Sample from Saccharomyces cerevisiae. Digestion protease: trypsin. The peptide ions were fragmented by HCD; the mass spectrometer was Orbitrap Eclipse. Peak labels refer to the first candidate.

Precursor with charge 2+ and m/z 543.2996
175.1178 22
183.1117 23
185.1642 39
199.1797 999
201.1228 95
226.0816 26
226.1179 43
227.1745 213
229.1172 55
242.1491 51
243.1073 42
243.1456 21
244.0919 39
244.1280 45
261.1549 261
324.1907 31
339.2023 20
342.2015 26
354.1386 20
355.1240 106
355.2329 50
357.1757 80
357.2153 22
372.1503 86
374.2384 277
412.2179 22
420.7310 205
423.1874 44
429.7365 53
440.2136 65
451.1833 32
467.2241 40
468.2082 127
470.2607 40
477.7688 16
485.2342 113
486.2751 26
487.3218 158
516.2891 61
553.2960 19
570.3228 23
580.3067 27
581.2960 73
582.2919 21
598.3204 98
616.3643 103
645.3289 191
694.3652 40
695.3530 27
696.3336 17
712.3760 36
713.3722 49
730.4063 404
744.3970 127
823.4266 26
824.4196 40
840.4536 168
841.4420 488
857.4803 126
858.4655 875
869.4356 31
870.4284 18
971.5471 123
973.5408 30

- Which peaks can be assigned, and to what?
  y1 +R 175.1178, y4 +NLN 516.2891, y5 +E 645.3289, y6 +V 744.3970, y7 +L 857.4803, b2 +EV 229.1172, b3 +L 342.2015, y7-NH3 840.4536, y7-NH3++ 420.7310, y8-NH3++ 470.2607, b3-H2O 324.1907, a2 201.1228

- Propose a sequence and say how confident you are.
  EVLVENLNR
Estimated probability: 99%

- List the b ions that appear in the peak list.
  b2 and b3.

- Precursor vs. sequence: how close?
  Compared with the calculated m/z (543.3011), the error amounts to -2.8 ppm.

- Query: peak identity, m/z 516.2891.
  Ion: y4. m/z: 516.2891. Corresponds to the last 4 residues (NLNR), charge 1+.